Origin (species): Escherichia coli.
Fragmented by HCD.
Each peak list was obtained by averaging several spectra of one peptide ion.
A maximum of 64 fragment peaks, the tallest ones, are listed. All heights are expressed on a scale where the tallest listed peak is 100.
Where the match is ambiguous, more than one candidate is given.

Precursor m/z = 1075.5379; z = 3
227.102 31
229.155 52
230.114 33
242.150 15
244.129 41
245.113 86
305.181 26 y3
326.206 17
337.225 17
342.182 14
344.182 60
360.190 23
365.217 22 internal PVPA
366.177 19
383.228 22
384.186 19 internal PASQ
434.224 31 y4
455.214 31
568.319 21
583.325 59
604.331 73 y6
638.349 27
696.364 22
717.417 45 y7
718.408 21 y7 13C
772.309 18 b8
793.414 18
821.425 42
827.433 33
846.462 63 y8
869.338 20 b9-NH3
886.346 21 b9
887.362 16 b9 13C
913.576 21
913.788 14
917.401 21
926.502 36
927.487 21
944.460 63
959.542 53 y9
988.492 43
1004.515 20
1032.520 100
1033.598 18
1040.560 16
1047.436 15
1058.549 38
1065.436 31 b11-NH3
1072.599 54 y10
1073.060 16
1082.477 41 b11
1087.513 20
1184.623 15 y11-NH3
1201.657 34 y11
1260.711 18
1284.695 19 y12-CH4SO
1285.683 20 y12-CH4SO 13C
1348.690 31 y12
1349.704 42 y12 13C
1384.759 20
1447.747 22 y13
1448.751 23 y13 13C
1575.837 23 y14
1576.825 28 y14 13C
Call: DALNGDGENPVPASQAIQVM[Oxidation]ELIELGIESAK
Confidence: 0.90
Lower-ranked matches: nothing close
Chemical formula: C137H226N36O51S | Calculated mass: 3223.5918 Da | Matched intensity: 41% | Bonds covered: 14 of 30 | From protein: Uncharacterized oxidoreductase YdgJ (ydgJ, P77376) | Residues whose order the peaks leave open: D1-E8, P10-V11, P12-I17, G26-I27, S29-K31